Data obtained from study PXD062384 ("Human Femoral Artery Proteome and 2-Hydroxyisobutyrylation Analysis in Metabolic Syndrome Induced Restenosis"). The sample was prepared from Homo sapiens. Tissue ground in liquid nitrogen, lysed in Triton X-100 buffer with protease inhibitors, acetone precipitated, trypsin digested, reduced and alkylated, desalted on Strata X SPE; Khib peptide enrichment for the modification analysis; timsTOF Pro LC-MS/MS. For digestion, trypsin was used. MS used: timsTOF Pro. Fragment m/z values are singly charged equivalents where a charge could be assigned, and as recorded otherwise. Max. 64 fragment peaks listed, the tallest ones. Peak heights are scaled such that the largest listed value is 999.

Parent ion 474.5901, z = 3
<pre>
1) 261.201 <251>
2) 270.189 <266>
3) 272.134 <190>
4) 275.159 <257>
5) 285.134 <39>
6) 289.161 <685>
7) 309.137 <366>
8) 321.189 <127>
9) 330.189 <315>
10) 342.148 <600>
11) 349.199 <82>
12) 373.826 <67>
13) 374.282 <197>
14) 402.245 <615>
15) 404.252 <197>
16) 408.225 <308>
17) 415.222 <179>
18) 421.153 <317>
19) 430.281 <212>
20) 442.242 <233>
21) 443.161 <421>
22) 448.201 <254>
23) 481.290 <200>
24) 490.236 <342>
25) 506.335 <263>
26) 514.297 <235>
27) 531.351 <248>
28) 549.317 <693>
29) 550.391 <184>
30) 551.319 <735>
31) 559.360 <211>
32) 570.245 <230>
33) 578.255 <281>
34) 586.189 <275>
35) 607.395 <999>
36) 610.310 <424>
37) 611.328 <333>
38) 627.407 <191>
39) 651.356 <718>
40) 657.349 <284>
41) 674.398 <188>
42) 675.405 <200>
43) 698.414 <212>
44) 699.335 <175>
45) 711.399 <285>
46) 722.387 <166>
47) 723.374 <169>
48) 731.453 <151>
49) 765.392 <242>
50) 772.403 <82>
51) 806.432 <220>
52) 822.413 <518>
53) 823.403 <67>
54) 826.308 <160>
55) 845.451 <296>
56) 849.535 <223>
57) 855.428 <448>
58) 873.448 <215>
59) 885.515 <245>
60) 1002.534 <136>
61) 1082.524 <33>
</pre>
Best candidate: KLNPFGN[Deamidated]TFLNR
Certainty: strong, 95%
Other candidates: none found
PTMs: deamidation on N7
Intensity explained: 24%
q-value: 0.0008
Protein match: EH domain-containing protein 2 (EHD2, Q9NZN4)
Location: 124-135
Species: Homo sapiens
Annotation:
- 289.161: y2
- 402.245: y3
- 549.317: y4
- 275.159: y4²⁺
- 765.392: y6
- 822.413: y7
- 772.403: b7
- 873.448: b8
- 272.134: y2-NH3
- 855.428: b8-H2O
- 845.451: a8